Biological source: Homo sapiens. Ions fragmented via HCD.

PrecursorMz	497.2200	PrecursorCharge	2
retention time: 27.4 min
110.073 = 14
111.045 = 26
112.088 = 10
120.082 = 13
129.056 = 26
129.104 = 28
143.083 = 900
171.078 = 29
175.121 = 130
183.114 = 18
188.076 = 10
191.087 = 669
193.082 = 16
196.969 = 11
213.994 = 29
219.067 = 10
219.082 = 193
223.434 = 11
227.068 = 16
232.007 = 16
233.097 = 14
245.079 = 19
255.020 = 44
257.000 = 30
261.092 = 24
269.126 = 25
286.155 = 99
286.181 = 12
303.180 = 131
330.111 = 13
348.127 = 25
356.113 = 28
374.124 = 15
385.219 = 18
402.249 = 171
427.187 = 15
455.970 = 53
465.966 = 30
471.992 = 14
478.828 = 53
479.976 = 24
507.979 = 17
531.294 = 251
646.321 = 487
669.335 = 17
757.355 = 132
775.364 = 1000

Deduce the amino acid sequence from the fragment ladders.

Precursor m/z 497.2200, charge 2+, neutral mass 992.425 Da.

y ladder (C-terminus first), start = water + proton (19.018):
y1 175.121: +156.103 = R
y2 303.180: +128.059 = Q
y3 402.249: +99.069 = V
y4 531.294: +129.045 = E
y5 646.321: +115.027 = D
y6 775.364: +129.043 = E
From the final y ion to the full peptide (MH+): 218.07 = possibly A + M(+15.99), or M + S

The b ions, taken from the N-terminus, build up from a proton (1.007):
b2 219.082: +218.075 = possibly A + M(+15.99), or M + S
b3 348.127: +129.045 = E

That gives (218.075 Da)EDEVQR; these steps do not settle the rest.

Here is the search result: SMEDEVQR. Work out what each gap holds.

SM weighs 218.073, for the gap of 218.075.
Its calculated mass is 992.423 Da, and the precursor gives 992.425.

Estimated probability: 99%
Peak labels: {"112.088": "Imm-R-NH3", "175.121": "y1", "191.087": "a2", "219.082": "b2", "227.068": "int(ED-H2O)", "233.097": "int(ME-CO)", "245.079": "int(ED)", "261.092": "int(ME)", "286.155": "y2-NH3", "303.180": "y2", "330.111": "b3-H2O", "348.127": "b3", "356.113": "int(EDE-H2O)", "374.124": "int(EDE)", "385.219": "y3-NH3", "402.249": "y3", "531.294": "y4", "646.321": "y5", "757.355": "y6-H2O", "775.364": "y6"}